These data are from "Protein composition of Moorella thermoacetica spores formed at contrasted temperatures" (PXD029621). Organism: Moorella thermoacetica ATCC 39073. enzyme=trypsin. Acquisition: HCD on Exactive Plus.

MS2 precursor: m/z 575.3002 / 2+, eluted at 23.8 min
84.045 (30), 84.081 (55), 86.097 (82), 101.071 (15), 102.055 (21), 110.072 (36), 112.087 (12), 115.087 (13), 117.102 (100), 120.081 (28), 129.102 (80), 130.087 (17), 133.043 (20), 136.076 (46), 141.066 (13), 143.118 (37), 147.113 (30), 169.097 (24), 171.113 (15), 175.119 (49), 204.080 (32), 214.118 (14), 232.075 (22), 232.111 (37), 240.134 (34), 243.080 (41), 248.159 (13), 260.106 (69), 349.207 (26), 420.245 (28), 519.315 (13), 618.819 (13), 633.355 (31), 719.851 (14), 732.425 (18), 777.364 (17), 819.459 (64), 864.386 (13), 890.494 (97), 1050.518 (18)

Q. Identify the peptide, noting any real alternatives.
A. {"VC(+57.02)ASVNVATTK": "confident"}

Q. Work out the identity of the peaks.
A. [(147.113, "y1+"), (248.159, "y2+"), (349.207, "y3+"), (420.245, "y4+"), (519.315, "y5+"), (633.355, "y6+"), (732.425, "y7+"), (819.459, "y8+"), (890.494, "y9+"), (1050.518, "y10+"), (260.106, "b2+"), (129.102, "y1-H2O+"), (130.087, "y1-NH3+"), (232.111, "a2+"), (84.081, "imm(K-NH3)"), (133.043, "imm(C(cam))")]

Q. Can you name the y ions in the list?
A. y1, y2, y3, y4, y5, y6, y7, y8, y9 and y10.

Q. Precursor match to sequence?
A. Taking 575.3003 as the calculated m/z, the error equals -0.1 ppm.